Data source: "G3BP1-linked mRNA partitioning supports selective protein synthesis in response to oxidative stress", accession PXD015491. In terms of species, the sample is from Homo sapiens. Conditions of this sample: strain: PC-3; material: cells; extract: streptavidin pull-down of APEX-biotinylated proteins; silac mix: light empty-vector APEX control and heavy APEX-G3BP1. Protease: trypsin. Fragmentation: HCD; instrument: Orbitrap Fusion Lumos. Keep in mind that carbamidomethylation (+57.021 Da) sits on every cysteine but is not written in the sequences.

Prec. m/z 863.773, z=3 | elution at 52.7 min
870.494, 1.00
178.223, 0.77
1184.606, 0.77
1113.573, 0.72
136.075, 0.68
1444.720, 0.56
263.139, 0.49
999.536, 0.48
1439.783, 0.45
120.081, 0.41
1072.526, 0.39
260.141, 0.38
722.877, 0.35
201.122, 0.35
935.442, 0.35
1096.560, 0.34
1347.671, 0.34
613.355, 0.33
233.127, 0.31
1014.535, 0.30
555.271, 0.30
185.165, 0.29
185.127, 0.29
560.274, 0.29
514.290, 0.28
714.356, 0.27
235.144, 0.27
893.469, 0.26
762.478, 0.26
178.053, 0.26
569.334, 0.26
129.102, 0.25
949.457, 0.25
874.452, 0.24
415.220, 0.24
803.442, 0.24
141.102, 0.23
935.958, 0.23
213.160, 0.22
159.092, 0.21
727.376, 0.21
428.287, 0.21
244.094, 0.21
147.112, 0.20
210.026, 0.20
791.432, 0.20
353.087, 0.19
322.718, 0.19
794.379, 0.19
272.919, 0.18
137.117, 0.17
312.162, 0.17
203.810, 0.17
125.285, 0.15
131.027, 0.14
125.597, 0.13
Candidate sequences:
* VYAPASTLVDQPYANEGTVVVTER[Label:13C(6)15N(4)] (secure)
Mods: a heavy SILAC label on R24
Theoretical neutral mass: 2588.2998 Da
Explained intensity: 50%
Bonds covered: 12 of 23
Observed mass: 2588.297 Da
Residues the ladder does not order: V1-Y2, A3-L8, V9-Q11, G17-V19, T22-E23
What each peak is:
immonium Y: 136.075
y1: 185.127
int(LV-CO): 185.165
int(TV): 201.122
int(LV): 213.160
a2: 235.144
int(DQ): 244.094
b2: 263.139
y3: 415.220
y4: 514.290
int(PASTLV): 569.334
y5: 613.355
y13-NH3++: 714.356
y13++: 722.877
b8: 803.442
y8: 870.494
y9: 999.536
y10-NH3: 1096.560
y10: 1113.573
y11: 1184.606
y12: 1347.671
y13: 1444.720